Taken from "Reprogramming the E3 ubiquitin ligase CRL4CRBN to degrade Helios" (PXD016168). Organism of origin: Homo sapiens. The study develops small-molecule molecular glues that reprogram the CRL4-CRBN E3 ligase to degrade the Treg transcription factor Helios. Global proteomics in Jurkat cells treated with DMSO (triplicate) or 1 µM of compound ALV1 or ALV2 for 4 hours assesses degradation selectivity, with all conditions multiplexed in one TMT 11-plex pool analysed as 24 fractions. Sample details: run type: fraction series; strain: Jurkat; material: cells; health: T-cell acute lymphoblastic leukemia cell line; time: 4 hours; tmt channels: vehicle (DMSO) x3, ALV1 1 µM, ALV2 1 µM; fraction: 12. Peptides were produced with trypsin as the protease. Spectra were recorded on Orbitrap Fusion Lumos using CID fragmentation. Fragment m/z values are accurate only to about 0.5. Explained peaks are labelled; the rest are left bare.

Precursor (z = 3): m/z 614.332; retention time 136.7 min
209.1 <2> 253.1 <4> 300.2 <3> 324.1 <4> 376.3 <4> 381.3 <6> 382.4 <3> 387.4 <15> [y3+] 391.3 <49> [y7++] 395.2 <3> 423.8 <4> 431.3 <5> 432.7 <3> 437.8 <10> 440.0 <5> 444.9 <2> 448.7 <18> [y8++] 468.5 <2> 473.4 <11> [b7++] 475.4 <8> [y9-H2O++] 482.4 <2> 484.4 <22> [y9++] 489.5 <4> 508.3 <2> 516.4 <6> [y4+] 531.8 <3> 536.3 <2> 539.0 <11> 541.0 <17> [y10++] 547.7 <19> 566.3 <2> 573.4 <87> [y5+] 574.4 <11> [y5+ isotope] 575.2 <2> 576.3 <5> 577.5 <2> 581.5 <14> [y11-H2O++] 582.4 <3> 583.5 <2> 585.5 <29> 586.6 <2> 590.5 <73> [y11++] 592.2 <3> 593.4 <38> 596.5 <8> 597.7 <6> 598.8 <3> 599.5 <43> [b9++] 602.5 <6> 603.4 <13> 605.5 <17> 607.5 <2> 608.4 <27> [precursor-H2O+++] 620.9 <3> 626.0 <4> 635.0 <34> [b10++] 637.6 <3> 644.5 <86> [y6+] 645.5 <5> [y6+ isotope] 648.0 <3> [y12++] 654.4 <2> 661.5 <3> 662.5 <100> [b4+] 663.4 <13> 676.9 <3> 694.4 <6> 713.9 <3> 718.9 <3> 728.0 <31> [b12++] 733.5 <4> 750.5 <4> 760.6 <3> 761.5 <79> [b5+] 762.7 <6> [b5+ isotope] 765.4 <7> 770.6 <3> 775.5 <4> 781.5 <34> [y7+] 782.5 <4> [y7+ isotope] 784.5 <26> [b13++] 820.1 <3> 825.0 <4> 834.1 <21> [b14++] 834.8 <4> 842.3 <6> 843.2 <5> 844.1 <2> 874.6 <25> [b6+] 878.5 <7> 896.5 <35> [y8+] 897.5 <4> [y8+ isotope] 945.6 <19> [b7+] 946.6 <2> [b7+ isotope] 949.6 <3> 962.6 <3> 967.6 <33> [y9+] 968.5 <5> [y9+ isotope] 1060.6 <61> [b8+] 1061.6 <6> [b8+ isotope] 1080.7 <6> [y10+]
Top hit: [TMT6plex]-SMVDVLADHAGELVR 99%
PTMs: a TMT 6/10/11-plex tag on the N-terminus
Molecular formula: C76[13C]4H134N21[15N]O25S
Intensity explained: 74%
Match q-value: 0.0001
Taxon: Homo sapiens